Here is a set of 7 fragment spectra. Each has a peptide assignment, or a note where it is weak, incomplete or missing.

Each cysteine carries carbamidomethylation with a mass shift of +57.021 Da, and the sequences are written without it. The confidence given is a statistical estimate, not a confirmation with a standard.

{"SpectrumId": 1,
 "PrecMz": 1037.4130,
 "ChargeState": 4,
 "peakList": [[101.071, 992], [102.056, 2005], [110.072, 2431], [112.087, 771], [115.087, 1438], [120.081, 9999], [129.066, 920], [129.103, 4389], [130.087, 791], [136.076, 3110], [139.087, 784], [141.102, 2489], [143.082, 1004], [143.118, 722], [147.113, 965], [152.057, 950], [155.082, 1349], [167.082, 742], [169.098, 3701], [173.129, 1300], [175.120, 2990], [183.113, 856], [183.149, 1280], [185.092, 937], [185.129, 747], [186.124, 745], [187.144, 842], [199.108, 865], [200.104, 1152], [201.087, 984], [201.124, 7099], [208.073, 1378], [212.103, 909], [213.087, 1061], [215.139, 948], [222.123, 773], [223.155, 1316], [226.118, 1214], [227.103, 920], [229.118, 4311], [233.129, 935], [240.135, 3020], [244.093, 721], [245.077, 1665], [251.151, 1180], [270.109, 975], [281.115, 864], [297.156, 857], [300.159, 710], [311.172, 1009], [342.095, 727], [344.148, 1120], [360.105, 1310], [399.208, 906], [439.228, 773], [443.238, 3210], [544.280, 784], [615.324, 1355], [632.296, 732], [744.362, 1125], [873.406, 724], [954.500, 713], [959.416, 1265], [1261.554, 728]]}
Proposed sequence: VEDDEDEDIDALIEDLES[Phospho]HDGHDAEEEEEEATPGGGR
Match probability: 0.60
Measured neutral mass: 4145.623 Da
Annotation:
Imm-E	102.056
Imm-H	110.072
Imm-R-NH3	112.087
y1	175.120
a2	201.124
internal PGG	212.103
y5++	222.123
b2	229.118
internal IDA	300.159
internal EDD-H2O	342.095
b3	344.148
internal EDD	360.105
y5	443.238
y6	544.280
y7	615.324
y8	744.362
y9	873.406

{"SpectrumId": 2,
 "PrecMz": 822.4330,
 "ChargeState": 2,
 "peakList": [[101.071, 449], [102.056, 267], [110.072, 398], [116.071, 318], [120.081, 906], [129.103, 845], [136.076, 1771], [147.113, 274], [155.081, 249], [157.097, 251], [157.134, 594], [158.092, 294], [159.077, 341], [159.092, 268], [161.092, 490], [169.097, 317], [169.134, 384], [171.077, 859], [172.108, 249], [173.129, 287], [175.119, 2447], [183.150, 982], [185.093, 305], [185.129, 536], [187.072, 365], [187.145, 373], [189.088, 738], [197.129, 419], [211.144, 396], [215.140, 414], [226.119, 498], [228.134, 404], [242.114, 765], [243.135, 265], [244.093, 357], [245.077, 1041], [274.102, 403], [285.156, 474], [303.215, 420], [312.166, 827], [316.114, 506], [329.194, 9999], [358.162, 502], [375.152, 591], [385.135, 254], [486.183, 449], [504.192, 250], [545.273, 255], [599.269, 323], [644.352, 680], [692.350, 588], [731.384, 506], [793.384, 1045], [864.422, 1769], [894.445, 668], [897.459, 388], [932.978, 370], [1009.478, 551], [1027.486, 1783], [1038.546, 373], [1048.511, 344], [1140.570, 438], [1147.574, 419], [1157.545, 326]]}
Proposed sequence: VGINIVEQFEKPDR
Match probability: 0.90
Mods: none
Error: -10.0 ppm
Bonds covered: 4 of 13
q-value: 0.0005
Protein's organism: Neurospora crassa
Measured neutral mass: 1642.851 Da
Annotation:
Imm-Q	101.071
Imm-E	102.056
Imm-F	120.081
a2	129.103
b2	157.097
y1-NH3	158.092
y1	175.119
y8	1048.511
y9	1147.574

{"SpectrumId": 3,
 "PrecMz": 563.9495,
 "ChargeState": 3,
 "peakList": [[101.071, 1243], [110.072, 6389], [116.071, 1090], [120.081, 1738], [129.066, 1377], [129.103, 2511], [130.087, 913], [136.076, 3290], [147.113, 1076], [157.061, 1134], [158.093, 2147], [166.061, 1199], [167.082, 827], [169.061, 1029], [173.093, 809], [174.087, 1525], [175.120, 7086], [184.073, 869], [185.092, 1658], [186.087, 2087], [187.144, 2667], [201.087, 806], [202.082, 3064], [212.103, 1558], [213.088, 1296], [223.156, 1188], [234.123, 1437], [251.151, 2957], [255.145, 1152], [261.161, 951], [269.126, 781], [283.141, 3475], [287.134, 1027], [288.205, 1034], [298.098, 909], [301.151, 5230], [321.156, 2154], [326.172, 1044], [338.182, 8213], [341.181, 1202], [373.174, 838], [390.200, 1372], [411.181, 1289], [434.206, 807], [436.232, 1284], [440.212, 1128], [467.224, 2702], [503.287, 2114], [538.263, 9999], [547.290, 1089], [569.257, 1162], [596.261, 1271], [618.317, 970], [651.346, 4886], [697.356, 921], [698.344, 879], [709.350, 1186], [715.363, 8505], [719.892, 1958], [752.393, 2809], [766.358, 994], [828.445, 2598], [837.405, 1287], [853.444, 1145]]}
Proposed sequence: GQLHCIGATTLAEYR
Match probability: 0.99
Mods: only the fixed ones
Error: -2.2 ppm
Bonds covered: 12 of 14
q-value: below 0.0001
Protein's organism: Neurospora crassa
Measured neutral mass: 1688.827 Da
Annotation:
Imm-Q	101.071
Imm-H	110.072
internal GA	129.066
Imm-Y	136.076
a2	158.093
b2-NH3	169.061
internal AT	173.093
y1	175.120
b2	186.087
internal AE	201.087
internal LH-CO	223.156
internal LH	251.151
internal HC	298.098
y2-NH3	321.156
y5++	326.172
y2	338.182
internal LHC	411.181
b4	436.232
y3	467.224
y4	538.263
b5	596.261
y5	651.346
b6	709.350
y6	752.393
b7	766.358
b8	837.405
y7	853.444

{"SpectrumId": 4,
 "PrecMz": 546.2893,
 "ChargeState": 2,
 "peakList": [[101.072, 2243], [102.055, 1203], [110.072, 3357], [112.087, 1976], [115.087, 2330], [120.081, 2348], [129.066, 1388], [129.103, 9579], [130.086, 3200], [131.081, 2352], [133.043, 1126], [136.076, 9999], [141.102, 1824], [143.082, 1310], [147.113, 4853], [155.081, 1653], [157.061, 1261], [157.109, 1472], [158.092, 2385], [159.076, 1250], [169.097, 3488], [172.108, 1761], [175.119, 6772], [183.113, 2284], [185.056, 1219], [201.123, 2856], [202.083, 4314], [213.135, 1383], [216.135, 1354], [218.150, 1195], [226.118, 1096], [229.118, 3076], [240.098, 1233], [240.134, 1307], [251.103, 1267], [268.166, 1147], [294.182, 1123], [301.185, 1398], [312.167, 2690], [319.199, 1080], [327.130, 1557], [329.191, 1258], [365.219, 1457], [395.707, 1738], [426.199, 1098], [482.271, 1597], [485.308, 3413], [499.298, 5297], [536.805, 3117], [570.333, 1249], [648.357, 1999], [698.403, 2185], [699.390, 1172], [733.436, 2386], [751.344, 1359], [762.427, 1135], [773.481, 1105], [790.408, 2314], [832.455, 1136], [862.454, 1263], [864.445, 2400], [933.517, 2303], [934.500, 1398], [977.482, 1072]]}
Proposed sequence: AGVDTYPAVAK
Match probability: 0.99
Mods: none
Error: -1.7 ppm
Bonds covered: 5 of 10
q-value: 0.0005
Protein's organism: Neurospora crassa
Measured neutral mass: 1090.564 Da
Annotation:
a2	101.072
b2	129.066
y1-H2O	129.103
y1-NH3	130.086
Imm-Y	136.076
y1	147.113
y2-NH3	201.123
y2	218.150
internal PAV	268.166
b5-H2O	426.199
y5	485.308
y8	864.445

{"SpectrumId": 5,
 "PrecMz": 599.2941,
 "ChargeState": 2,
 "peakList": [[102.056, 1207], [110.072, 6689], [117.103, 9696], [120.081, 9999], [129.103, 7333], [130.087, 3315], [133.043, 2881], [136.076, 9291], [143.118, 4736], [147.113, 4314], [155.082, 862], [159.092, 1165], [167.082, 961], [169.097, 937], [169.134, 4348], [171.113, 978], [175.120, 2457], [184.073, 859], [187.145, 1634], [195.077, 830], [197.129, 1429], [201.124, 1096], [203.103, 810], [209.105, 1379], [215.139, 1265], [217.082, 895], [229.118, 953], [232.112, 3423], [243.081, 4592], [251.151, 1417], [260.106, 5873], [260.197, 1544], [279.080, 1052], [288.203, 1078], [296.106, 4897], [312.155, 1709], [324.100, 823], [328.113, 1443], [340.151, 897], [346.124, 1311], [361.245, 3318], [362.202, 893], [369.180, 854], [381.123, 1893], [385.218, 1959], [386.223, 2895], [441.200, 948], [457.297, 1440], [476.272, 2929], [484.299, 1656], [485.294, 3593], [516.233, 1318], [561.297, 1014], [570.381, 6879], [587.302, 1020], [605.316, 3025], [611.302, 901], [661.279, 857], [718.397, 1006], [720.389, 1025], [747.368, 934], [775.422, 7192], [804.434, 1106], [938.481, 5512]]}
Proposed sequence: VCYGIEDTLK
Match probability: 0.99
Mods: only the fixed ones
Error: -0.9 ppm
Bonds covered: 8 of 9
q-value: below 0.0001
Protein's organism: Neurospora crassa
Measured neutral mass: 1196.574 Da
Annotation:
Imm-E	102.056
y1-H2O	129.103
y1-NH3	130.087
Imm-C(cam)	133.043
Imm-Y	136.076
y1	147.113
a2	232.112
b2	260.106
y2	260.197
internal EDT-H2O	328.113
internal EDT	346.124
y3	361.245
internal CYG	381.123
y4	476.272
y5-H2O	587.302
y5	605.316
y6	718.397
y7	775.422
y8	938.481

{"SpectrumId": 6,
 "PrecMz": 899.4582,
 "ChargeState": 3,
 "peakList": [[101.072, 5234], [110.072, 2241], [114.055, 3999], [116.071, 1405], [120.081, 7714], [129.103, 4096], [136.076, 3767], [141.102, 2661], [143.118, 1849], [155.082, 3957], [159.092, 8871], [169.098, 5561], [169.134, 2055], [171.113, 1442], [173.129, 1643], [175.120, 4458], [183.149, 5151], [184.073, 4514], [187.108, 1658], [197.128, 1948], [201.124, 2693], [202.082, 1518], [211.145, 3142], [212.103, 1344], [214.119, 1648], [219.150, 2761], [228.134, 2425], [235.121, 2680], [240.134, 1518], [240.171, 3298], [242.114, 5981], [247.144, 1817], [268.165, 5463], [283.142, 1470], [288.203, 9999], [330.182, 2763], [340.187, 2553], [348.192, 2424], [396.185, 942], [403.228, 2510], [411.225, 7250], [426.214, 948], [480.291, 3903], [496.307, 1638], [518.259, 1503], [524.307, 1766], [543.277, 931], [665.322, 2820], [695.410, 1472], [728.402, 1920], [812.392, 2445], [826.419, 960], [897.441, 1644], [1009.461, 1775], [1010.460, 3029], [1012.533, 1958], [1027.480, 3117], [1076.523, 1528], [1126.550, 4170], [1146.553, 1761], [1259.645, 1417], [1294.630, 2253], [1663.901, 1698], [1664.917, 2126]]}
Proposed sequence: VFTLWLNSLDVNPAVQSFFDDLR
Match probability: 0.99
Mods: none
Error: -4.4 ppm
Bonds covered: 11 of 22
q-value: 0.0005
Protein's organism: Neurospora crassa
Measured neutral mass: 2695.353 Da
Annotation:
Imm-Q	101.072
Imm-F	120.081
Imm-W	159.092
y1	175.120
a2	219.150
b2	247.144
internal PAV	268.165
internal NPA	283.142
y2	288.203
b3-H2O	330.182
b3	348.192
y3	403.228
y4	518.259
y5	665.322
y6	812.392
y8-H2O	1009.461
y8-NH3	1010.460
y8	1027.480
y9	1126.550
y11	1294.630

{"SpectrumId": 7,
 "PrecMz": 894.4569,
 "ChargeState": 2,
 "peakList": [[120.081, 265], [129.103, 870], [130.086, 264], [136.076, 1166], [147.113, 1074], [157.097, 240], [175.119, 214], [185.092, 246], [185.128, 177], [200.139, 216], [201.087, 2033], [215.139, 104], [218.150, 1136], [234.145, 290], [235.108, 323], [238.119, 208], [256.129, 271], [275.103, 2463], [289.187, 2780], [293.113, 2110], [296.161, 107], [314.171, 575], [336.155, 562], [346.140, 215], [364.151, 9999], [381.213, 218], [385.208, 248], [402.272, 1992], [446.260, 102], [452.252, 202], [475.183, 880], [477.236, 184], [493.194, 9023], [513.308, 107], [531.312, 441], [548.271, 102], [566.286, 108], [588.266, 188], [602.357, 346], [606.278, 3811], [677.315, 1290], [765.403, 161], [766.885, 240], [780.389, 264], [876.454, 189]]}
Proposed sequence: SPAPGTQQQIQAEAFSK
Match probability: 0.90
Mods: none
Error: +8.0 ppm
Bonds covered: 7 of 16
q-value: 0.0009
Protein's organism: Neurospora crassa
Measured neutral mass: 1786.899 Da
Annotation:
Imm-F	120.081
y1-H2O	129.103
y1-NH3	130.086
y1	147.113
a2	157.097
b2	185.092
y2	234.145
b3-H2O	238.119
b3	256.129
y3	381.213
y4	452.252
y14++	766.885
y7	780.389
y8-NH3	876.454

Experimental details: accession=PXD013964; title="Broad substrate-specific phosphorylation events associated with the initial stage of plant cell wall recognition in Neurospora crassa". Species of origin: Neurospora crassa. enzyme=trypsin. MS instrument: Q Exactive.